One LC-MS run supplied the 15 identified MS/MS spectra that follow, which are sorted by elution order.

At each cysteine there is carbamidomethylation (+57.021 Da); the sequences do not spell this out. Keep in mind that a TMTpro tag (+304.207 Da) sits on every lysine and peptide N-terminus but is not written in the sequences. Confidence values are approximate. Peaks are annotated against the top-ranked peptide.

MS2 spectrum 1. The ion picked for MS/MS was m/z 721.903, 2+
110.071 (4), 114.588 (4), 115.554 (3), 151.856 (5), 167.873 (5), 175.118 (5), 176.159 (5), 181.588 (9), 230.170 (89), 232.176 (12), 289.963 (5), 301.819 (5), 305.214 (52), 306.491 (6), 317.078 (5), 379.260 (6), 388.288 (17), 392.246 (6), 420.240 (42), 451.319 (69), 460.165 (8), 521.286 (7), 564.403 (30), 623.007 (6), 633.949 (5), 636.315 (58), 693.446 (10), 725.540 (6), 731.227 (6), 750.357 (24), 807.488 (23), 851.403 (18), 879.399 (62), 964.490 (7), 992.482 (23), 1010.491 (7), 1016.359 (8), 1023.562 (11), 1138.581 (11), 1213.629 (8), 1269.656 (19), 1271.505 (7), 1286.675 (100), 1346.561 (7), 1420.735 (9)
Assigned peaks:
ion	m/z
y1 +K	451.319
y2 +L	564.403
y3 +E	693.446
y4 +N	807.488
y6 +TD	1023.562
b1 +D	420.240
b2 +T	521.286
b3 +D	636.315
b4 +N	750.357
b5 +E	879.399
b6 +L	992.482
a1	392.246
a5	851.403
a6	964.490
internal-TDNE	460.165
intact tag	305.214
Leading candidate: DTDNELK - almost certain
Molecular formula: C49[13C]14H105N11[15N]4O22; Monoisotopic mass: 1441.7910 Da; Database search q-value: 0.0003; Protein match: Metal transporter CNNM4 (Cnnm4, Q69ZF7); Location: 534-540; Stretches of unproven order: none

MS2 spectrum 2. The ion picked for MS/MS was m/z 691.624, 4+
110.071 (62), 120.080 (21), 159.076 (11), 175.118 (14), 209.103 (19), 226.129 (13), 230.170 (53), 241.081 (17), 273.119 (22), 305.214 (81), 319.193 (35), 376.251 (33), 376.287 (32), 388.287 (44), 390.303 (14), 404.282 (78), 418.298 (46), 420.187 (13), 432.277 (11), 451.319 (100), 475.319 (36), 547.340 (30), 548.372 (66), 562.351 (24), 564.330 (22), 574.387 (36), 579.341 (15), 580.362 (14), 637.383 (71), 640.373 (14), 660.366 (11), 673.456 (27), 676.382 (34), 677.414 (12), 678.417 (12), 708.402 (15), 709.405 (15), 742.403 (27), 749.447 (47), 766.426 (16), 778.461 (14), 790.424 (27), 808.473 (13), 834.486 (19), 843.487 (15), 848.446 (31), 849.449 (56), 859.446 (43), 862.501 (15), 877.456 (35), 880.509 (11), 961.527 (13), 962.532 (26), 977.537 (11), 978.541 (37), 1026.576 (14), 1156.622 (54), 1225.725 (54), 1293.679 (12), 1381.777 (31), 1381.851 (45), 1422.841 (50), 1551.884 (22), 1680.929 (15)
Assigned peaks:
ion	m/z
y1 +K	451.319
y2 +E	580.362
y3 +G	637.383
y3²⁺	319.193
y4 +E	766.426
b1 +I	418.298
b2 +E	547.340
b3 +E	676.382
b4 +N	790.424
b5 +S	877.456
b7 +LK	1422.841
b8 +E	1551.884
b9 +E	1680.929
y2-H2O	562.351
b5-H2O	859.446
a1	390.303
intact tag	305.214
Leading candidate: IEENSLKEEESTEGEK - almost certain
Molecular formula: C99[13C]21H198N22[15N]6O44; Monoisotopic mass: 2762.4643 Da; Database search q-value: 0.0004; Protein match: Chromodomain-helicase-DNA-binding protein 4 (Chd4, Q6PDQ2); Location: 1559-1574; Stretches of unproven order: L6-K7, E10-T12

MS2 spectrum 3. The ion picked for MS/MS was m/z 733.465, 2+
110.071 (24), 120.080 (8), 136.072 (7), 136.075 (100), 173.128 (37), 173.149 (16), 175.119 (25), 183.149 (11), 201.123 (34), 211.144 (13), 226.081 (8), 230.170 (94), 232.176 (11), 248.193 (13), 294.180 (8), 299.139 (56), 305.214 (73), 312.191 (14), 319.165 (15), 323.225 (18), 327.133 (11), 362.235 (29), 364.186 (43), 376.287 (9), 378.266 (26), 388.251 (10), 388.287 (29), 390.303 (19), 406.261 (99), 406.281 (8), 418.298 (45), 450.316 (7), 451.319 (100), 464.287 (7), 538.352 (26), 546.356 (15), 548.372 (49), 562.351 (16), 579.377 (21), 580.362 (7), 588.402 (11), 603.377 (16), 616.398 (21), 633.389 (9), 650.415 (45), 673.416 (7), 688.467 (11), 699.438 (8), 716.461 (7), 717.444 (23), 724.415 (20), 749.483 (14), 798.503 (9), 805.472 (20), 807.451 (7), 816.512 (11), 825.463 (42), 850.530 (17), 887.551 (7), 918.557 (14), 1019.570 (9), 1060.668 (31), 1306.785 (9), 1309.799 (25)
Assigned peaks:
ion	m/z
y1 +K	451.319
y2 +Q	579.377
y3 +A	650.415
y4 +V	749.483
y5 +T	850.530
y7 +PL	1060.668
b1 +T	406.261
b3 +PL	616.398
b4 +T	717.444
b5 +V	816.512
b6 +A	887.551
y2-NH3	562.351
y3-NH3	633.389
b4-H2O	699.438
b5-H2O	798.503
a1	378.266
a3	588.402
internal-PLT-H2O	294.180
internal-PLT	312.191
intact tag	305.214
Leading candidate: TPLTVAQK - almost certain
Molecular formula: C54[13C]14H118N12[15N]4O18; Monoisotopic mass: 1464.9161 Da; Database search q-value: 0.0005; Protein match: Exosome complex component 10 (Exosc10, P56960); Location: 672-679; Stretches of unproven order: P2-L3

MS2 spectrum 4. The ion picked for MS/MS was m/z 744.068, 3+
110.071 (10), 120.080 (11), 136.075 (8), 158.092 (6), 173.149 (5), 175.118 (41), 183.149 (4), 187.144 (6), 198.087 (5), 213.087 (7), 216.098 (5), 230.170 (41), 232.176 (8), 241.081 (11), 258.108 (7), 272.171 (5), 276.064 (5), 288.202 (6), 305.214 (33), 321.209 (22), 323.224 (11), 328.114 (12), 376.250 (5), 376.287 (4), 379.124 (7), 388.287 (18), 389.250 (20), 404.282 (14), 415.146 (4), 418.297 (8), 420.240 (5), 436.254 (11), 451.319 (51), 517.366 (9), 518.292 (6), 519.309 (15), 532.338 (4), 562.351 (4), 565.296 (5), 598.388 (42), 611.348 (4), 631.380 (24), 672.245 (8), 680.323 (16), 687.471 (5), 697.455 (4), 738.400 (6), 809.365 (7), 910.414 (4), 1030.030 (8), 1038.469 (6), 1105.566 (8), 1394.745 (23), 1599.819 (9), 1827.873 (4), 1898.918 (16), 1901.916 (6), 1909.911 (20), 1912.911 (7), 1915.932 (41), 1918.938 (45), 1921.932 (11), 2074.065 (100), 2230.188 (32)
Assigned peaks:
ion	m/z
y1 +R	175.118
y2 +L	288.202
y3 +T	389.250
y4 +E	518.292
y5 +L	631.380
b1 +M	436.254
b2 +E	565.296
b3 +D	680.323
b4 +E	809.365
b5 +T	910.414
b6 +Q	1038.469
b8 +KE	1599.819
y1-NH3	158.092
precursor	2230.188
intact tag	305.214
Leading candidate: MEDETQKELETLR - almost certain
Molecular formula: C82[13C]14H162N20[15N]4O33S; Monoisotopic mass: 2229.1808 Da; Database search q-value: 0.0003; Protein match: Phosphatidylinositol transfer protein beta isoform (Pitpnb, Q8JZZ5); Location: 246-258; Stretches of unproven order: K7-E8

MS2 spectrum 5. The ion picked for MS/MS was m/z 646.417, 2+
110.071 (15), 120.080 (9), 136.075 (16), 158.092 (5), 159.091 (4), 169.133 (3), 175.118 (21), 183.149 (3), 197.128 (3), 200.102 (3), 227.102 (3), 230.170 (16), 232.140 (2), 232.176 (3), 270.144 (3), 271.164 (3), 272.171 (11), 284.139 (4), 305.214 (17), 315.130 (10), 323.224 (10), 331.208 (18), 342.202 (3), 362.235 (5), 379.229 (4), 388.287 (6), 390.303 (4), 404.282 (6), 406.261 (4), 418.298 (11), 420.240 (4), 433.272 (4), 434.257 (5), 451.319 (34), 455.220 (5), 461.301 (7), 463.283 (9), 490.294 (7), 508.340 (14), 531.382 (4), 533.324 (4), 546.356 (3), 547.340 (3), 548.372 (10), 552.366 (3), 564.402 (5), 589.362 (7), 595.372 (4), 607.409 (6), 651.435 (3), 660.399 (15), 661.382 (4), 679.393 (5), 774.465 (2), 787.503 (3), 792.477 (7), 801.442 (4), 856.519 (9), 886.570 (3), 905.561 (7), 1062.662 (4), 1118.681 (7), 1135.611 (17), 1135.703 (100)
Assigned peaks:
ion	m/z
y1 +R	175.118
y7	787.503
y8 +V	886.570
b1 +T	406.261
b4 +VSS	679.393
b5 +L	792.477
b6 +I	905.561
y1-NH3	158.092
b4-H2O	661.382
b5-H2O	774.465
intact tag	305.214
Leading candidate: TVSSLIIVR - highly likely
Molecular formula: C52[13C]7H107N13[15N]2O16; Monoisotopic mass: 1290.8196 Da; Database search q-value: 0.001; Protein match: Transmembrane protein 131 (Tmem131, O70472); Location: 947-955; Stretches of unproven order: I7-V8

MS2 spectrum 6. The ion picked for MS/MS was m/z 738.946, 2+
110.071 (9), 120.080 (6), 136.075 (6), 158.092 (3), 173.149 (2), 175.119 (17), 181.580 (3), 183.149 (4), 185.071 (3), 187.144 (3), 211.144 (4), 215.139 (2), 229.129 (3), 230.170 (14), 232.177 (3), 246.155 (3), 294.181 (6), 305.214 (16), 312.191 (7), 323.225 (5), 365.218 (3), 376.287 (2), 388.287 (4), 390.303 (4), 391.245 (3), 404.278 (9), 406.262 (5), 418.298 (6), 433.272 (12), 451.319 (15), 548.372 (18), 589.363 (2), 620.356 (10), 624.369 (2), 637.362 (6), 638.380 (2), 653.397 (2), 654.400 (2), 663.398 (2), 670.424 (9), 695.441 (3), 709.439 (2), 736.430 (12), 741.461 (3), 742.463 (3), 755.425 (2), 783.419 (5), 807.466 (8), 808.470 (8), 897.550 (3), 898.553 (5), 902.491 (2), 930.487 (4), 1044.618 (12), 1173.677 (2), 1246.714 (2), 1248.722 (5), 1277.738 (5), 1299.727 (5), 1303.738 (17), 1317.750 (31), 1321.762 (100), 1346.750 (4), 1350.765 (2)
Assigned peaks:
ion	m/z
y1 +R	175.119
y2 +A	246.155
y6	670.424
y7 +A	741.461
y9 +GV	897.550
y10 +F	1044.618
b1 +Q	433.272
b3 +FG	637.362
b4 +V	736.430
b5 +A	807.466
y1-NH3	158.092
y2-NH3	229.129
y6-NH3	653.397
internal-PLT-H2O	294.181
internal-PLT	312.191
imm F	120.080
intact tag	305.214
Leading candidate: QFGVAPLTIAR - almost certain
Molecular formula: C62[13C]7H114N16[15N]2O17; Monoisotopic mass: 1475.8785 Da; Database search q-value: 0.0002; Protein match: Collagen alpha-3(VI) chain (Col6a3, E9PWQ3); Location: 1358-1368; Stretches of unproven order: P6-I9

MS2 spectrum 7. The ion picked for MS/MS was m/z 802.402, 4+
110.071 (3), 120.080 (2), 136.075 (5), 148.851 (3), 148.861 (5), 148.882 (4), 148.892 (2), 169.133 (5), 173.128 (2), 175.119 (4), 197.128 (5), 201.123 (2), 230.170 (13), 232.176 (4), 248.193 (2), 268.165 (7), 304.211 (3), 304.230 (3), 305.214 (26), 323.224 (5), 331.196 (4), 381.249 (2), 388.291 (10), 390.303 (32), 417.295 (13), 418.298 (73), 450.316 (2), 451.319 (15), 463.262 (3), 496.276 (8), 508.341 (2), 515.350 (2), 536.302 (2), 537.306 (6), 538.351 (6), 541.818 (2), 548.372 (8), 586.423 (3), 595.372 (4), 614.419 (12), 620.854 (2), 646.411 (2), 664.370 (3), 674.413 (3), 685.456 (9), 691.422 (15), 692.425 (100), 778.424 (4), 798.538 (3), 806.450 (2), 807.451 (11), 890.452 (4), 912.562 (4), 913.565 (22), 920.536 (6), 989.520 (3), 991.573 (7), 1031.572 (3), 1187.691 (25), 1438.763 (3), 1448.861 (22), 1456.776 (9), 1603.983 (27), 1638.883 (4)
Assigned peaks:
ion	m/z
y1 +R	175.119
b4²⁺	541.818
b6²⁺ +SA	620.854
b7²⁺ +S	664.370
b8 +E	1456.776
b9²⁺ +V	778.424
b8-H2O	1438.763
b10-H2O	1638.883
intact tag	305.214
Leading candidate: KTEDSASEVTVEDSGESLEDLMAR - highly likely
Molecular formula: C120[13C]14H222N30[15N]4O53S; Monoisotopic mass: 3205.5793 Da; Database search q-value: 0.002; Protein match: Ubiquitin-like modifier-activating enzyme 5 (Uba5, Q8VE47); Location: 376-399; Stretches of unproven order: K1-D4, S5-A6, T10-A23
Probably co-isolated: LPVALDPGSK (2+), giving y1 451.319, b2 515.350, y2 538.351, y3 595.372, b3 614.419, b4 685.456, y4 692.425, b5 798.538, y5 807.451, b6 913.565, y6 920.536, y7 991.573, y9 1187.691

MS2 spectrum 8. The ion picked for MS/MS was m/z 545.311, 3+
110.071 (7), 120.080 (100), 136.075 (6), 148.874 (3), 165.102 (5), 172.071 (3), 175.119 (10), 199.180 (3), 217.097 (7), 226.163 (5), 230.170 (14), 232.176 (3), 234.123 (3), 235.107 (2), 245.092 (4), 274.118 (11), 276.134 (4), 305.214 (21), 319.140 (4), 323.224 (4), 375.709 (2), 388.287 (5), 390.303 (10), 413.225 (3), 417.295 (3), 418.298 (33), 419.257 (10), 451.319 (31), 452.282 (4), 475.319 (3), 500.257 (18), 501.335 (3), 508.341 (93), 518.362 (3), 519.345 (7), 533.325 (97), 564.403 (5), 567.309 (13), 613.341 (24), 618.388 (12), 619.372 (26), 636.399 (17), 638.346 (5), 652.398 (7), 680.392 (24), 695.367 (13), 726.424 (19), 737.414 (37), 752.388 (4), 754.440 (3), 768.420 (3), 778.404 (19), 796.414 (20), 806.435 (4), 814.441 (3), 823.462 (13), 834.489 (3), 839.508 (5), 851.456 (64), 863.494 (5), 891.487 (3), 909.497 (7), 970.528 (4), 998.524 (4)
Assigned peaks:
ion	m/z
y1 +K	451.319
y1²⁺	226.163
y2 +G	508.341
y3 +Q	636.399
b1 +L	418.298
b2 +D	533.325
b3 +F	680.392
b4 +G	737.414
b5 +N	851.456
b6 +F	998.524
y3-H2O	618.388
y3-NH3	619.372
a1	390.303
a3	652.398
a5	823.462
a6	970.528
internal-GN	172.071
internal-FQ	276.134
internal-FGN	319.140
imm F	120.080
intact tag	305.214
Leading candidate: LDFGNFQGK - almost certain
Molecular formula: C63[13C]14H118N14[15N]4O20; Monoisotopic mass: 1632.9121 Da; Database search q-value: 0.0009; Protein match: Gamma-glutamylcyclotransferase (Ggct, Q9D7X8); Location: 51-59; Stretches of unproven order: none

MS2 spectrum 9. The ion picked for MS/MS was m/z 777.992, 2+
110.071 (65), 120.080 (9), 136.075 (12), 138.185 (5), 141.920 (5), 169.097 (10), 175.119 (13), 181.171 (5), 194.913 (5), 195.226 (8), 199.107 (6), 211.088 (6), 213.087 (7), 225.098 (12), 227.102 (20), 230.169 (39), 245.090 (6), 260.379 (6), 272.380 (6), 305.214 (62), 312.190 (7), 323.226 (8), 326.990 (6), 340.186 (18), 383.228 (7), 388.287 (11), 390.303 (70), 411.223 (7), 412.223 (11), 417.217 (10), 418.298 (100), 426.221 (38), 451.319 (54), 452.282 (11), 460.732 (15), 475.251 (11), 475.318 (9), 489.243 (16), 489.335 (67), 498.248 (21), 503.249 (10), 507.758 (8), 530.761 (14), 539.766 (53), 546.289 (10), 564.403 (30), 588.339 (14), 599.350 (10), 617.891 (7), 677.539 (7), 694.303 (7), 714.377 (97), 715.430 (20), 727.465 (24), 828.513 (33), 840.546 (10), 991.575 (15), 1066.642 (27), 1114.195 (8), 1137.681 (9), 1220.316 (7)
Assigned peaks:
ion	m/z
y1 +K	451.319
y2 +L	564.403
y3 +Y	727.465
y4 +L	840.546
y6 +PE	1066.642
y7 +A	1137.681
b1 +I	418.298
b2 +A	489.335
b4 +PE	715.430
b5 +L	828.513
b6 +Y	991.575
a1	390.303
internal-PEL	340.186
internal-APEL	411.223
internal-PELY	503.249
imm Y	136.075
intact tag	305.214
Leading candidate: IAPELYLK - almost certain
Molecular formula: C62[13C]14H125N11[15N]4O18; Monoisotopic mass: 1553.9678 Da; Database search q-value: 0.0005; Protein match: Lysine--tRNA ligase (Q3UCQ7); Location: 162-169; Stretches of unproven order: P3-E4

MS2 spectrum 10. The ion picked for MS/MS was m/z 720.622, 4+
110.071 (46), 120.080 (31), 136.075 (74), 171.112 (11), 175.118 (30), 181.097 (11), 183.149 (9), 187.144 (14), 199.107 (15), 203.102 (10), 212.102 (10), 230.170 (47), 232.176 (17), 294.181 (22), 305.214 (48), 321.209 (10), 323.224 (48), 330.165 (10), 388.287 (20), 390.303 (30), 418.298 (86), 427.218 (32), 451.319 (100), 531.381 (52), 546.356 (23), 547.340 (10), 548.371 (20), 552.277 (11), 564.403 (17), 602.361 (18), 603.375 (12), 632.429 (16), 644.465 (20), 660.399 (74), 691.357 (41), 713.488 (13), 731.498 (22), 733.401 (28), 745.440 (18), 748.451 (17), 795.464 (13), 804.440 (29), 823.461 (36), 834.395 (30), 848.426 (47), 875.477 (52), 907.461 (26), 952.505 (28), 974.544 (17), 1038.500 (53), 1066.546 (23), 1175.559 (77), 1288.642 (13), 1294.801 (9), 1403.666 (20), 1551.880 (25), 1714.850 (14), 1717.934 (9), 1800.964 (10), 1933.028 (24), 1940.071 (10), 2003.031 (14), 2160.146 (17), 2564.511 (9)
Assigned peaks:
ion	m/z
y1 +R	175.118
y4 +TFE	552.277
y7 +NQI	907.461
y8 +M	1038.500
y9 +H	1175.559
y10 +I	1288.642
y11 +D	1403.666
y14 +PTI	1714.850
b1 +I	418.298
b2 +Q	546.356
b3 +G	603.375
b4 +G	660.399
b5 +Y	823.461
b6 +E	952.505
b7 +N	1066.546
a1	390.303
a5	795.464
internal-PT-CO	171.112
internal-PT-H2O	181.097
internal-PT	199.107
internal-TID	330.165
internal-PTID	427.218
imm H	110.071
imm F	120.080
imm Y	136.075
intact tag	305.214
Leading candidate: IQGGYENVPTIDIHMNQITFER - almost certain
Molecular formula: C121[13C]7H200N32[15N]2O39S; Monoisotopic mass: 2878.4608 Da; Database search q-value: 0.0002; Stretches of unproven order: P9-I11, N16-I18, T19-E21

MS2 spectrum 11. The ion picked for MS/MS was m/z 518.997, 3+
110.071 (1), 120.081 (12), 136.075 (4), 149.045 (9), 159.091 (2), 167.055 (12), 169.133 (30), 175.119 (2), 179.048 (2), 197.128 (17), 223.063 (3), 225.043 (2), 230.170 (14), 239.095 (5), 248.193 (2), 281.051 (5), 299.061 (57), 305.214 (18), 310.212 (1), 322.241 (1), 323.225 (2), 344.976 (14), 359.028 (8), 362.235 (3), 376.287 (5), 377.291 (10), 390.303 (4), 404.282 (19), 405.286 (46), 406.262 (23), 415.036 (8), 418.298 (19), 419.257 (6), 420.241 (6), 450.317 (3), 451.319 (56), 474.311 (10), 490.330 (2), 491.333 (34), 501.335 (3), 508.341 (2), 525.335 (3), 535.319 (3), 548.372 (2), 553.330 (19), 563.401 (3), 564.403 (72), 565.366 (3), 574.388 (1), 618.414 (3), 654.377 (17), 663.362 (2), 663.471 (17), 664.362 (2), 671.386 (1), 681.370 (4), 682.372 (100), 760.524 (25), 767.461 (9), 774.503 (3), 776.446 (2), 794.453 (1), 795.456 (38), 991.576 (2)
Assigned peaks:
ion	m/z
y1 +K	451.319
y2 +I	564.403
y3 +V	663.471
y4 +P	760.524
b1 +T	406.262
b2 +F	553.330
b3 +E	682.372
b4 +I	795.456
b6 +PV	991.576
b2-H2O	535.319
b3-H2O	664.362
a2	525.335
a3	654.377
a4	767.461
internal-PV-CO	169.133
internal-PV	197.128
internal-IPV	310.212
imm F	120.081
intact tag	305.214
Leading candidate: TFEIPVIK - almost certain
Molecular formula: C62[13C]14H125N11[15N]4O18; Monoisotopic mass: 1553.9678 Da; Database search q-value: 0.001; Protein match: Antiviral innate immune response receptor RIG-I (Rigi, Q6Q899); Location: 882-889; Stretches of unproven order: none

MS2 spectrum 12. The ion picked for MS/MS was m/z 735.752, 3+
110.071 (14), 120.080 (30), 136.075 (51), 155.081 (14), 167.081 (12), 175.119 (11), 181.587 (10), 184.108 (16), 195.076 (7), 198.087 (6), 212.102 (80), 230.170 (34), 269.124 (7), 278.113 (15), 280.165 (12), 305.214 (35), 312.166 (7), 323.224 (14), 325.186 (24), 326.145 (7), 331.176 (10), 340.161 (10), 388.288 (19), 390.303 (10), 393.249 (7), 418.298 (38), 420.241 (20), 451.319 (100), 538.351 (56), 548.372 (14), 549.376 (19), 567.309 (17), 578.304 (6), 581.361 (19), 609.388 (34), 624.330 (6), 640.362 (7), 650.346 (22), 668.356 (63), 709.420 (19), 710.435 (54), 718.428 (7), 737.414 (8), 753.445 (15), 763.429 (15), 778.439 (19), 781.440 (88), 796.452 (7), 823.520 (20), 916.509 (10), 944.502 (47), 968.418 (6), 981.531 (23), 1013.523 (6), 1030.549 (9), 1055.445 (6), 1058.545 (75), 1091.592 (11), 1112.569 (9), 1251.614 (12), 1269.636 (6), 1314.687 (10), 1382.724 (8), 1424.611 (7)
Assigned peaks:
ion	m/z
y1 +K	451.319
y2 +S	538.351
y3 +A	609.388
y4 +T	710.435
y5 +L	823.520
b1 +D	420.241
b2 +F	567.309
b3 +T	668.356
b4 +I	781.440
b5 +Y	944.502
b6 +N	1058.545
b8 +PN	1269.636
b9 +L	1382.724
b3-H2O	650.346
b4-H2O	763.429
a3	640.362
a4	753.445
a5	916.509
a6	1030.549
internal-NP-CO	184.108
internal-NP	212.102
internal-YN	278.113
internal-PNL	325.186
internal-NPN	326.145
imm F	120.080
imm Y	136.075
intact tag	305.214
Leading candidate: DFTIYNPNLLTASK - almost certain
Molecular formula: C89[13C]14H163N19[15N]4O29; Monoisotopic mass: 2204.2338 Da; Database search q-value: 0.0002; Protein match: Vang-like protein 1 (Vangl1, Q80Z96); Location: 288-301; Stretches of unproven order: P7-N8

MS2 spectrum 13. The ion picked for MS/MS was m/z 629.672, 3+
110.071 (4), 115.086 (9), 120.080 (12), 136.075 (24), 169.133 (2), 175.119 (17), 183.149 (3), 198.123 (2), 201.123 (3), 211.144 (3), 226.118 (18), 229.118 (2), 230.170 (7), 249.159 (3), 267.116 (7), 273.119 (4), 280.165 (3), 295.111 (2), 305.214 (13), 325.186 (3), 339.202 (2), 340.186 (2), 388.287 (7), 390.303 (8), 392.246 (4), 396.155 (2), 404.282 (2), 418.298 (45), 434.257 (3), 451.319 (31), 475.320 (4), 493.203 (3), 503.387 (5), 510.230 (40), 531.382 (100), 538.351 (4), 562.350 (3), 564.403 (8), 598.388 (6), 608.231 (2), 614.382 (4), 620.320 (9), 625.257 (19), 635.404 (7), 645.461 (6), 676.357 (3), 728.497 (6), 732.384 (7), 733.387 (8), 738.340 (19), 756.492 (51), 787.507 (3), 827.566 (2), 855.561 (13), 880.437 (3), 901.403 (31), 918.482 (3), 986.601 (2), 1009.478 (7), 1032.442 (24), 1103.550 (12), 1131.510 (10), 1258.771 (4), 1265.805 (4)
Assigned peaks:
ion	m/z
y1 +R	175.119
y4 +GYD	510.230
y5 +D	625.257
y6 +L	738.340
y7 +Y	901.403
y8 +M	1032.442
y9 +V	1131.510
b1 +L	418.298
b2 +L	531.382
b4 +PQ	756.492
b5 +V	855.561
b6 +M	986.601
y2-NH3	273.119
y4-NH3	493.203
y5-NH3	608.231
a1	390.303
a2	503.387
a4	728.497
a5	827.566
internal-LP-CO	183.149
internal-PQ-CO	198.123
internal-LD-CO	201.123
internal-LP	211.144
internal-PQ	226.118
internal-LD	229.118
internal-MY-CO	267.116
internal-MY	295.111
internal-PQV	325.186
internal-LPQ	339.202
imm Y	136.075
intact tag	305.214
Leading candidate: LLPQVMYLDGYDR - almost certain
Molecular formula: C80[13C]7H136N18[15N]2O24S; Monoisotopic mass: 1885.9933 Da; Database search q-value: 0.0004; Protein match: Acidic leucine-rich nuclear phosphoprotein 32 family member A (Anp32a, O35381); Location: 138-150; Stretches of unproven order: P3-Q4, G10-D12

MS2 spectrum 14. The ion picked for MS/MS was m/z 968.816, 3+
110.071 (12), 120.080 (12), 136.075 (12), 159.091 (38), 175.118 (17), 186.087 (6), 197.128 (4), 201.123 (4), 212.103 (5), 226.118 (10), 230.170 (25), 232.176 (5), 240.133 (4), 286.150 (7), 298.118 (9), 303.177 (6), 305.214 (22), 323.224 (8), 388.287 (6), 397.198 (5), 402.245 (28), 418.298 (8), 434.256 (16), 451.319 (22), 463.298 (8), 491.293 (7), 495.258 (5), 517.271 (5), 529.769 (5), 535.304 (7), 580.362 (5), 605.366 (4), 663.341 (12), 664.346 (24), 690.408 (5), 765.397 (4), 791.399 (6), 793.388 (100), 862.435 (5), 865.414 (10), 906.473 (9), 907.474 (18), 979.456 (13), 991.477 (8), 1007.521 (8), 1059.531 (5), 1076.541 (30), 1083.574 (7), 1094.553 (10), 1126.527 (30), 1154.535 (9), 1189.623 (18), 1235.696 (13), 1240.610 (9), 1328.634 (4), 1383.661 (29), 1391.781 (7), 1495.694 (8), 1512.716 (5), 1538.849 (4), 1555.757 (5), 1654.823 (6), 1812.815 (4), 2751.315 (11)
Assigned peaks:
ion	m/z
y1 +R	175.118
y2 +Q	303.177
y3 +V	402.245
y4 +D	517.271
y7 +ANY	865.414
y8 +N	979.456
y9 +F	1126.527
y12 +GSL	1383.661
b1 +E	434.256
b2 +T	535.304
b3 +E	664.346
b4 +E	793.388
b5 +I	906.473
b6 +T	1007.521
b7 +S	1094.553
y2-NH3	286.150
y17-NH3²⁺	991.477
b7-H2O	1076.541
b8-H2O	1189.623
a4	765.397
internal-QG	186.087
internal-SL	201.123
imm F	120.080
imm Y	136.075
imm W	159.091
intact tag	305.214
Leading candidate: ETEEITSLWQGSLFNANYDVQR - almost certain
Molecular formula: C122[13C]7H195N31[15N]2O43; Monoisotopic mass: 2903.4262 Da; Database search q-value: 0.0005; Protein match: LRP chaperone MESD (Mesd, Q9ERE7); Location: 119-140; Stretches of unproven order: L8-Q10, G11-L13, A16-Y18

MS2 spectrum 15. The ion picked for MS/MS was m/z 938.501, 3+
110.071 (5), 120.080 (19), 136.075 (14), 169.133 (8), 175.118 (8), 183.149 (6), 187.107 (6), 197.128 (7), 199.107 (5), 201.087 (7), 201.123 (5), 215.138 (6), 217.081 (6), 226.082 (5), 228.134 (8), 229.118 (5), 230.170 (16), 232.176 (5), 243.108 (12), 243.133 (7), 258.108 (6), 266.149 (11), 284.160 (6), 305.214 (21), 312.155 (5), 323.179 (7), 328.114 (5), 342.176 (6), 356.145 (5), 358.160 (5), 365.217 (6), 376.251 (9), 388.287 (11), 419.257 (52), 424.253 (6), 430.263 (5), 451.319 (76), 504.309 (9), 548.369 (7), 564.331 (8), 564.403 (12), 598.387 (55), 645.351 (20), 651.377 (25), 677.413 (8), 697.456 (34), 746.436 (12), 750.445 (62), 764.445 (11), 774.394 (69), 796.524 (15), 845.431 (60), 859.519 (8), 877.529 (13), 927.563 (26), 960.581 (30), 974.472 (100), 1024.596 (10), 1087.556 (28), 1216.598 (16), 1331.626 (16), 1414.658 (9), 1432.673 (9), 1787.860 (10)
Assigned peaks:
ion	m/z
y1 +K	451.319
y2 +F	598.387
y3 +V	697.456
y4 +V	796.524
y5 +M	927.563
b1 +N	419.257
b3 +PE	645.351
b4 +E	774.394
b5 +A	845.431
b6 +E	974.472
b7 +L	1087.556
b8 +E	1216.598
b9 +D	1331.626
b10 +T	1432.673
b13 +LNQ	1787.860
b10-H2O	1414.658
internal-TL-H2O	197.128
internal-EA	201.087
internal-TL	215.138
internal-DT	217.081
internal-LN	228.134
internal-NQ	243.108
internal-EL	243.133
internal-NQV	342.176
internal-PEE	356.145
internal-LED	358.160
imm F	120.080
intact tag	305.214
Leading candidate: NPEEAELEDTLNQVMVVFK - almost certain
Molecular formula: C112[13C]14H203N25[15N]4O40S; Monoisotopic mass: 2812.4814 Da; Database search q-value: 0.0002; Protein match: Cullin-1 (Cul1, Q9WTX6); Location: 436-454; Stretches of unproven order: P2-E3, L11-Q13

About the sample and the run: The sample was prepared from Mus musculus. The sample: material: chondrocytes; extract: total protein (unenriched); fraction: 03. enzyme=trypsin. Data acquired on Orbitrap Fusion Lumos.